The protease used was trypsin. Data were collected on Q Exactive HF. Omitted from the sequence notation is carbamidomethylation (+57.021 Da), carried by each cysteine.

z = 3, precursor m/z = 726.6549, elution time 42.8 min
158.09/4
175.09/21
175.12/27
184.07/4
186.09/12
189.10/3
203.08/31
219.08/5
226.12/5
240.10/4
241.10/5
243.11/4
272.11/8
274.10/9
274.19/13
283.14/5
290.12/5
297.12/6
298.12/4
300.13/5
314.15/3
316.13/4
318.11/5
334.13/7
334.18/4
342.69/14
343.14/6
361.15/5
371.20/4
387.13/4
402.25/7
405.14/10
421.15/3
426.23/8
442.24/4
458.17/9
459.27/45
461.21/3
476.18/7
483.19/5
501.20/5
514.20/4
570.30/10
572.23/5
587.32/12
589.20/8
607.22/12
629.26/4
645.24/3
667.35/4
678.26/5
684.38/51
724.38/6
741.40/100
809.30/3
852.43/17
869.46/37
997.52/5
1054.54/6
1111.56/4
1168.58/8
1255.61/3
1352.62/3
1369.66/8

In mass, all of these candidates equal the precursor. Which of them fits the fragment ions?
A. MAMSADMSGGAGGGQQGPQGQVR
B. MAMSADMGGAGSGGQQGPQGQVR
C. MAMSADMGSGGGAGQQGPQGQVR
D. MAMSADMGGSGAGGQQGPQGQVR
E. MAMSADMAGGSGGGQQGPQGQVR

Answer: E (MAMSADMAGGSGGGQQGPQGQVR).

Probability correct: 99%
Marked peaks:
| m/z | ion |
|---|---|
| 158.09 | y1-NH3 |
| 175.09 | a2 |
| 175.12 | y1 |
| 186.09 | internal GQ |
| 203.08 | b2 |
| 219.08 | internal MS |
| 226.12 | internal PQ |
| 243.11 | internal GGQ |
| 272.11 | internal AMS-H2O |
| 274.10 | internal SAD |
| 274.19 | y2 |
| 283.14 | internal QGP |
| 290.12 | internal AMS |
| 300.13 | internal GGGQ |
| 314.15 | internal GQQ |
| 318.11 | internal ADM |
| 334.13 | b3 |
| 334.18 | y6-NH3^2 |
| 342.69 | y6^2 |
| 361.15 | internal AMSA |
| 371.20 | y7^2 |
| 402.25 | y3 |
| 405.14 | internal MSAD |
| 421.15 | b4 |
| 442.24 | y4-NH3 |
| 459.27 | y4 |
| 570.30 | y5-NH3 |
| 587.32 | y5 |
| 607.22 | b6 |
| 667.35 | y6-NH3 |
| 684.38 | y6 |
| 741.40 | y7 |
| 809.30 | b8 |
| 852.43 | y8-NH3 |
| 869.46 | y8 |
| 997.52 | y9 |
| 1054.54 | y10 |
| 1111.56 | y11 |
| 1168.58 | y12 |
| 1255.61 | y13 |
| 1352.62 | y15-NH3 |
| 1369.66 | y15 |